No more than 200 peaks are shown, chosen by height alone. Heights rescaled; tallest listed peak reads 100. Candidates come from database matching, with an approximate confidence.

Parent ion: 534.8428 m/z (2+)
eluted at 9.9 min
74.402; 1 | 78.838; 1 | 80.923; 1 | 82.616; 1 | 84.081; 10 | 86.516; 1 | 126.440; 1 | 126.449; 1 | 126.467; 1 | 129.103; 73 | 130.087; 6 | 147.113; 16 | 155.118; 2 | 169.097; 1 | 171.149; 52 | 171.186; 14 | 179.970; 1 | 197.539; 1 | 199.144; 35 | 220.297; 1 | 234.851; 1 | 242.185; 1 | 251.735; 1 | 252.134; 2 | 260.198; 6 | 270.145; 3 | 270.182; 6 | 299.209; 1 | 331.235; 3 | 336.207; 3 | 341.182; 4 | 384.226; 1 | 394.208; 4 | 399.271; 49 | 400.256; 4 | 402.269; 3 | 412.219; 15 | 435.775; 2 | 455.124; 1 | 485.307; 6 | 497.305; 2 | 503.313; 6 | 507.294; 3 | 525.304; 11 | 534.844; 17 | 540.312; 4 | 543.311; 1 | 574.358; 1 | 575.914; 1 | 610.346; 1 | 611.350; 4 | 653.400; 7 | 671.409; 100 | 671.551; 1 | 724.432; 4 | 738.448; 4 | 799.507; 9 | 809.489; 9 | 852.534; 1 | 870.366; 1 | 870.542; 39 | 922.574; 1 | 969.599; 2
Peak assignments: y1 = 147.113 | y2 = 260.198 | y3 = 331.235 | y4 = 402.269 | y5 = 503.313 | y6 = 574.358 | y7 = 671.409 | y7 2+ = 336.207 | y8 = 799.507 | y8 2+ = 400.256 | y9 = 870.542 | y9 2+ = 435.775 | y10 = 969.599 | y10 2+ = 485.307 | b2 = 199.144 | b3 = 270.182 | b8 = 738.448 | b9 = 809.489 | b10 = 922.574 | y1-H2O = 129.103 | y1-NH3 = 130.087 | y7-H2O = 653.400 | y9-H2O = 852.534 | a2 = 171.149 | a3 = 242.185 | precursor 2+ = 534.844 | int(PA) = 169.097 | int(PAT-H2O) = 252.134 | int(PAT) = 270.145 | int(VAK) = 299.209 | int(PATA) = 341.182 | int(PATAA) = 412.219 | int(PATAAL) = 525.304 | immonium K-NH3 = 84.081
Top hit: VVAKPATAALK [0.99]
Modified residues: none | Elemental formula: C49H89N13O13 | Calculated mass: 1067.6703 Da | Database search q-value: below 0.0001 | Protein match: GYF domain-containing protein (SMACR_07280, A0A8S8ZI36) | Protein positions: 1372-1382 | Measured neutral mass: 1067.671 Da | Residues the ladder does not order: none

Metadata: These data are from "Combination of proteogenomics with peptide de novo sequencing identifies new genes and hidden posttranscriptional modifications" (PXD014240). The sample originates from Sordaria macrospora. Digest: trypsin.